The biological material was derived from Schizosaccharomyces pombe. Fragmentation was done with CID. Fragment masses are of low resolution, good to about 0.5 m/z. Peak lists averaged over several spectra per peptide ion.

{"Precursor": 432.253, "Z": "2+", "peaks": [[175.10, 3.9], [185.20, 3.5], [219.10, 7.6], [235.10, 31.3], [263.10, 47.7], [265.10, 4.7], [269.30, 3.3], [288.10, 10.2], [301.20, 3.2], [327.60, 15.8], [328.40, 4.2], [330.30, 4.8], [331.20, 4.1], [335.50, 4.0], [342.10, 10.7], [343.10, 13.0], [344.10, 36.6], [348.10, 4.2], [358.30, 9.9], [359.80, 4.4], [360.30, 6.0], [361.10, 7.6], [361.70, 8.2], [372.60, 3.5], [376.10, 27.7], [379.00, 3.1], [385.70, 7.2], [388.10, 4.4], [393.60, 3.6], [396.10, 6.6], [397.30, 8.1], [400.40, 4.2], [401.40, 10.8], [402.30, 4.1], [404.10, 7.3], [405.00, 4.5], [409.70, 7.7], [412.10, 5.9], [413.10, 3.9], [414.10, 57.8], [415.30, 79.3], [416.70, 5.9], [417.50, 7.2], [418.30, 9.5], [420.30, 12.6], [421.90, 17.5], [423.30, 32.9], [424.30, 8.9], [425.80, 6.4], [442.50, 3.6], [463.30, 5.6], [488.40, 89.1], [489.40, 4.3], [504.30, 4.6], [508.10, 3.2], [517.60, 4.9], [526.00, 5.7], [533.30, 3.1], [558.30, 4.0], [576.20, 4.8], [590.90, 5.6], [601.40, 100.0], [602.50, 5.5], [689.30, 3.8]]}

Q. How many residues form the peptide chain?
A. 7 amino acid residues.

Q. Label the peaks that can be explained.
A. y1 +R = 175.10, y2 +L = 288.10, y3 +L = 401.40, y4 +S = 488.40, y5 +I = 601.40, b2 +DF = 263.10, b3 +I = 376.10, b4 +S = 463.30, b5 +L = 576.20, b6 +L = 689.30, b3-18 = 358.30, b5-18 = 558.30, a2 = 235.10, a3 = 348.10, precursor-18^2+ = 423.30, y3 M+1 = 402.30, y4 M+1 = 489.40, y5 M+1 = 602.50

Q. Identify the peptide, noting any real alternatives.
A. DFISLLR
Certainty: 0.95

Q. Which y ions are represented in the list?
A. y1, y2, y3, y4 and y5.

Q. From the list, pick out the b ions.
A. b2, b3, b4, b5 and b6.